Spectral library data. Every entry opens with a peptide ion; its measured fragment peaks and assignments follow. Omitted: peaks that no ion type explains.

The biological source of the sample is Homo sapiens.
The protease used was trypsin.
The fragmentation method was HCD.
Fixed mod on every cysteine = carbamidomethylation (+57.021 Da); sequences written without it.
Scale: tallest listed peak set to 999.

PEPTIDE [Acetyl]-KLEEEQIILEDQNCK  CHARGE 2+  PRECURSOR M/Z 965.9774
129.1025	610	y1-18
147.1132	132	y1
171.1131	418	b1
243.1344	425	int(LE)
258.1091	151	int(EQ)
266.1868	429	b2-18
284.1971	497	b2
307.1441	534	y2
372.1779	241	int(LEE)
395.2299	96	b3-18
404.1613	170	y3-17
413.2408	122	b3
421.1858	431	y3
500.2399	143	int(EEQI)
501.2212	153	int(LEEE)
516.1967	220	int(EEEQ)
531.2365	261	y4-18
532.2186	377	y4-17
542.2855	163	b4
549.2457	388	y4
647.2514	73	y5-17
653.3197	80	b5-18
664.2737	540	y5
671.3256	171	b5
781.3819	137	b6-18
793.3156	527	y6
799.3855	407	b6
906.4008	989	y7
912.4634	360	b7
1019.4820	999	y8
1132.5632	426	y9
Confidence: 99%

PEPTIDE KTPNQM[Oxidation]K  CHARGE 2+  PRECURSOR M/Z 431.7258
129.1007	999	y1-18
130.0847	52	y1-17
147.1113	114	y1
212.1395	99	b2-18
213.1218	41	b2-17
230.1502	147	b2
276.1365	19	y2-18
276.6417	18	b5-17^2
285.1560	278	b5^2
294.1487	90	y2
308.6412	27	y5-17^2
317.1551	228	y5^2
340.1618	197	int(PNQ)
358.2095	47	y3-64
367.6776	19	y6^2
399.7271	86	precursor-64^2
404.1964	75	y3-18
405.1795	65	y3-17
422.2065	82	y3
422.7210	44	precursor-18^2
441.2099	55	int(TPNQ)
472.2513	91	y4-64
487.1970	85	int(PNQM[Oxidation])
519.2227	33	y4-17
536.2500	109	y4
551.2943	44	b5-18
552.2776	107	b5-17
569.3046	751	b5
616.2762	65	y5-17
633.3028	814	y5
652.3422	69	b6-64
670.3522	224	y6-64
716.3411	40	b6
717.3265	18	y6-17
734.3508	183	y6
Confidence: 99%

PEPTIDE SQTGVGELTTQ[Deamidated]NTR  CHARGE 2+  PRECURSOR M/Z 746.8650
175.1182	132	y1
216.0977	515	b2
258.1462	85	int(TGV)
317.1460	136	b3
390.2093	103	y3
473.2365	135	b5
512.2498	106	b6-18
620.3029	217	y5
721.3474	464	y6
834.4380	528	y7
1020.4939	999	y9
1176.5775	144	y11
1277.6279	487	y12
Confidence: 95%